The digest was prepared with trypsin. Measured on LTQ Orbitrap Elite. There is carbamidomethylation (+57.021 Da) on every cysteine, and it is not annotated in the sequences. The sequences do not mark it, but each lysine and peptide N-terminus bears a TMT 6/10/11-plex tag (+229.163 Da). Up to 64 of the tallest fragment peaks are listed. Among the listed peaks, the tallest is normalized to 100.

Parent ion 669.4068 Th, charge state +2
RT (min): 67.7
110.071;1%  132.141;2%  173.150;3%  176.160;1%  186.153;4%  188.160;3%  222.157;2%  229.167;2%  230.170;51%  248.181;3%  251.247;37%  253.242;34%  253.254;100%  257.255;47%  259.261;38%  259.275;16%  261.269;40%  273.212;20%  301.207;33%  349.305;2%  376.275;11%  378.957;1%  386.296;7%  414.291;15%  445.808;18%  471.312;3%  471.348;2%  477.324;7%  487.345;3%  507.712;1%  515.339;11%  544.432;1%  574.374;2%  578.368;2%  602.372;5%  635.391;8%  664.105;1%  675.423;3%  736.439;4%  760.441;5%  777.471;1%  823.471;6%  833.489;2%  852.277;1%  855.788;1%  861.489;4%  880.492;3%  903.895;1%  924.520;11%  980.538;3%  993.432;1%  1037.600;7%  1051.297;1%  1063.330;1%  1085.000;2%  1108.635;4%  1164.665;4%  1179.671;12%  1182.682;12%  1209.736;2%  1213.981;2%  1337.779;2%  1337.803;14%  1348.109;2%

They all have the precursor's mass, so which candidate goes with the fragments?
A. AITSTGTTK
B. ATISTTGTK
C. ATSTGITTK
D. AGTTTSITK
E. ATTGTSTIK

AITSTGTTK, option A.

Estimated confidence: high, 99%
Explained peaks: tag ion (230.170); a1 (273.212); b1 (301.207); y1 (376.275); a2 (386.296); b2 (414.291); y2 (477.324); a3 (487.345); b3 (515.339); a4 (574.374); y3 (578.368); b4 (602.372); y4 (635.391); y5 (736.439); b6 (760.441); y6 (823.471); a7 (833.489); b7 (861.489); y7 (924.520); y8 (1037.600); prec (1337.803)